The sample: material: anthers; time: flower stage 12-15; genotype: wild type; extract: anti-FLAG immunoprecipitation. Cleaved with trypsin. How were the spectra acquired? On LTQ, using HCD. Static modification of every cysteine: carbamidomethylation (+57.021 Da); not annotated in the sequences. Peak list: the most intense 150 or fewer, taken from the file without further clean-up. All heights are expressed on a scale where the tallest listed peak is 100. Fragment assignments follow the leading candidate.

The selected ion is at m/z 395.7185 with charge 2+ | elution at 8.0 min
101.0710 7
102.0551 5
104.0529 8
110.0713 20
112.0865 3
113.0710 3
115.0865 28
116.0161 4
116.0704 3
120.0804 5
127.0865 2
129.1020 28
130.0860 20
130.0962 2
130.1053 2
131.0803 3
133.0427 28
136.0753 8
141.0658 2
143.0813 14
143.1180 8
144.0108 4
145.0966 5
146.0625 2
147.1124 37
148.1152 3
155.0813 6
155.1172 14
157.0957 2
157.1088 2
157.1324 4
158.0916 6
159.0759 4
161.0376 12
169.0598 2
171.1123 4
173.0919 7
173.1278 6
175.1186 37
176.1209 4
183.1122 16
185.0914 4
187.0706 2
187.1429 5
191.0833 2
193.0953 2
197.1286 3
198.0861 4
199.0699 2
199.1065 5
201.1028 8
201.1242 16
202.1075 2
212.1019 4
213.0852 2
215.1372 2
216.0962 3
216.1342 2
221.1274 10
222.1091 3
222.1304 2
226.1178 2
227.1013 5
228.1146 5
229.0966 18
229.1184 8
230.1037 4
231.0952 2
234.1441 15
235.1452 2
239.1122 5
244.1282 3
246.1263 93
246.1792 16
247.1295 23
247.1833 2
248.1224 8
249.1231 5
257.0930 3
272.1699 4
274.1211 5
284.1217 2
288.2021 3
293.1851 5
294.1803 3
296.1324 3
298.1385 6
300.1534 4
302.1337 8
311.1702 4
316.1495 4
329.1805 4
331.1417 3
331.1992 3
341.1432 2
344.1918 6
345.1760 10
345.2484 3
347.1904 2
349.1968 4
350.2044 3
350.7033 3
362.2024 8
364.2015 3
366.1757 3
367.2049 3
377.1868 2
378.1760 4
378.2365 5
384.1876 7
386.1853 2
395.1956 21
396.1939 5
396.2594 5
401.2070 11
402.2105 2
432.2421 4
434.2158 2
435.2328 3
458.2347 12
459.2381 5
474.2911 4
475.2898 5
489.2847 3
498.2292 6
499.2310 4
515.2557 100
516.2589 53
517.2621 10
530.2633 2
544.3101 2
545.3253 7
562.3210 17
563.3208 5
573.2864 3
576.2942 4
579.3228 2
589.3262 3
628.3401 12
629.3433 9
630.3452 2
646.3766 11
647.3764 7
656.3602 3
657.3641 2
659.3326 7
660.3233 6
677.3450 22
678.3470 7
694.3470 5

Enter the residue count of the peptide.
7 residues long.

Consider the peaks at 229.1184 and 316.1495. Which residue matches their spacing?
Spacing 87.0311 -> serine (S), residue mass 87.0320.

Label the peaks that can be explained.
147.11 = y1 +K | 234.14 = y2 +S | 362.20 = y3 +Q | 475.29 = y4 +I | 562.32 = y5 +S | 677.35 = y6 +D | 229.12 = b2 +LD | 316.15 = b3 +S | 129.10 = y1-H2O | 130.09 = y1-NH3 | 216.13 = y2-H2O | 344.19 = y3-H2O | 345.18 = y3-NH3 | 544.31 = y5-H2O | 659.33 = y6-H2O | 660.32 = y6-NH3 | 298.14 = b3-H2O | 201.12 = a2 | 101.07 = imm Q | 130.11 = y1-H2O 13C | 148.12 = y1 13C | 235.15 = y2 13C | 563.32 = y5 13C | 678.35 = y6 13C

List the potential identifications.
LDSIQSK
Posterior probability: 99%
Could also be: nothing close
Probable co-eluting peptide: CLGGPER/2 at m/z 394.69, with 175.12 = y1 | 274.12 = b2 | 331.14 = b3 | 458.23 = y4 | 515.26 = y5 | 628.34 = y6